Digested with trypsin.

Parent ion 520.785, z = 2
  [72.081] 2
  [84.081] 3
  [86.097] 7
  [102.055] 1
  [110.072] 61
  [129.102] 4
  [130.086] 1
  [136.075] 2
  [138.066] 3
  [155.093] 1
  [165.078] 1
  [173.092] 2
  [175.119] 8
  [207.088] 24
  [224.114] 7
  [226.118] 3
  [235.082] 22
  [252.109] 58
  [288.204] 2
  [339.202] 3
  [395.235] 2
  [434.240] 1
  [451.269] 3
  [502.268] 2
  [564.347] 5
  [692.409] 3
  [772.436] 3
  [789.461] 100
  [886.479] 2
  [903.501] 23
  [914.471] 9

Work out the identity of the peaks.
y(6) = 789.461 | immonium H = 110.072 | b(2) = 252.109 | y(7) = 903.501 | b(2)-NH3 = 235.082 | y(1) = 175.119 | immonium L/I = 86.097 | a(2) = 224.114 | y(4) = 564.347 | int(PQ) = 226.118 | y(6)-NH3 = 772.436 | int(PQL) = 339.202 | y(3) = 451.269 | y(5) = 692.409 | immonium Y = 136.075 | y(7)-NH3 = 886.479 | y(6)(2+) = 395.235 | int(PQLY) = 502.268 | y(2) = 288.204 | y(3)-NH3 = 434.240

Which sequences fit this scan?
HNPQLYLR
Assignment confidence: 99%

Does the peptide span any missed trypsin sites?
Missed sites: 0.

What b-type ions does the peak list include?
b2.